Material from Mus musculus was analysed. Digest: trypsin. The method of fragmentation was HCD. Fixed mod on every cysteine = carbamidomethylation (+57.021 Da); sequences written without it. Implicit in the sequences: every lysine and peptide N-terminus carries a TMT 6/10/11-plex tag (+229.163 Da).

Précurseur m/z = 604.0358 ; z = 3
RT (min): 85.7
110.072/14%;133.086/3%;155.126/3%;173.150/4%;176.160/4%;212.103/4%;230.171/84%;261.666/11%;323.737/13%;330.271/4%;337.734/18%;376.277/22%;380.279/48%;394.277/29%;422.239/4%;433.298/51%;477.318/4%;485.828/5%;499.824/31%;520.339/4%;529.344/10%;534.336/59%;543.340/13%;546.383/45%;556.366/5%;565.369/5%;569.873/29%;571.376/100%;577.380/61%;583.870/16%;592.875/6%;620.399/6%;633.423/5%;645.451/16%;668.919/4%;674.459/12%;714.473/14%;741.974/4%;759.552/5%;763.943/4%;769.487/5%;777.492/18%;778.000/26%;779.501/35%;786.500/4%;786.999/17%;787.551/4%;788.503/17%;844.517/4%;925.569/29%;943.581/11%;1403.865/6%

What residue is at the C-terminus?
Lysine, K.

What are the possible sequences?
1. SKLPNS[+79.9663]VLGK | 99%

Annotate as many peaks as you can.
int PN 212.103; tag ion 230.171; b2^2+ 337.734; y1 376.277; b3^2+ 394.277; y2 433.298; b5^2+ 499.824; b6-98^2+ 534.336; y3 546.383; parent-98^3+ 571.376; b7-98^2+ 583.870; y4 645.451; b9-98^2+ 668.919; b2 674.459; y5-98 714.473; a3 759.552; b3 787.551; y7-98 925.569

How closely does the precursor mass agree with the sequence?
Taking 604.0317 as the calculated m/z, the error equals +6.7 ppm.

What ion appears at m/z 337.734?
m/z 337.734 is assigned as b2^2+, that is, the first 2 residues (SK), charge 2+.